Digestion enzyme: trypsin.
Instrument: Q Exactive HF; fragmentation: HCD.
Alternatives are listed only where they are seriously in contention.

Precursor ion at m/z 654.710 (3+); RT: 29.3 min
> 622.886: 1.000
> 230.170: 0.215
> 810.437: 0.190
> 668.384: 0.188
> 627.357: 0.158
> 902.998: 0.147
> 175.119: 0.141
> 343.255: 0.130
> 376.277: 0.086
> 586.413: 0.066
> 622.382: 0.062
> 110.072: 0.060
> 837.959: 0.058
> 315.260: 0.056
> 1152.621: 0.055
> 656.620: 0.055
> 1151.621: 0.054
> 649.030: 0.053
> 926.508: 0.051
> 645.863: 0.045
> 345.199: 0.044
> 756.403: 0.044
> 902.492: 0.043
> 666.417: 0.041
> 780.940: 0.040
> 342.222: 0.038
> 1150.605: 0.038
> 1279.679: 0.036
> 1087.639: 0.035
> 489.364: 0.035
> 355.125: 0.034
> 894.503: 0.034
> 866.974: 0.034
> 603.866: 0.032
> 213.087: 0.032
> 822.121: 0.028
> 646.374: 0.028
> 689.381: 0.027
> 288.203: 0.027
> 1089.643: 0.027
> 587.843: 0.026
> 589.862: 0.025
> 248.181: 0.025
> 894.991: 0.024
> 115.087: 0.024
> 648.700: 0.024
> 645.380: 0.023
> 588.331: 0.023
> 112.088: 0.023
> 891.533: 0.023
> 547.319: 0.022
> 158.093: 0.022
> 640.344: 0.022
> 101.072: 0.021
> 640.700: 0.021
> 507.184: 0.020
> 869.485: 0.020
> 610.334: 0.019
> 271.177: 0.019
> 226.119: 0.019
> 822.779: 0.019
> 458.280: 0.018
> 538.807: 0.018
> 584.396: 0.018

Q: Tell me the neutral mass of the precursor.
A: From (m/z − 1.00728) × 3 we get 1961.108 Da.

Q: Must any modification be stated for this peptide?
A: Yes. Present: a TMT 6/10/11-plex tag on the N-terminus.

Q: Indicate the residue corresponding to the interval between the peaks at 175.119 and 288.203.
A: The residue matching the gap of 113.084 is leucine or isoleucine (L/I), residue mass 113.084.

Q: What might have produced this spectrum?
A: (+229.16)-LPSRPGAQGIEPQNLR, confident, 99%

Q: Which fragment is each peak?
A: Imm-Q 101.07, Imm-R-NH3 112.09, y1-NH3+ 158.09, y1+ 175.12, int PGA 226.12, cleaved tag 230.17, y2-NH3+ 271.18, y2+ 288.20, a1+ 315.26, b4++ 342.22, b1+ 343.26, b9-NH3++ 538.81, b9++ 547.32, b10++ 603.87, y5-NH3+ 610.33, y5+ 627.36, y12++ 640.34, precursor-H2O+++ 648.70, precursor-NH3+++ 649.03, b4-NH3+ 666.42, b11++ 668.38, y6+ 756.40, b13++ 780.94, y15++ 810.44, b14++ 837.96, y7+ 869.49, b7-NH3+ 891.53, b15++ 894.50, y8+ 926.51, y12+ 1279.68

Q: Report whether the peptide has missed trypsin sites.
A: No.

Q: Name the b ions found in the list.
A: b1, b4, b9, b10, b11, b13, b14 and b15.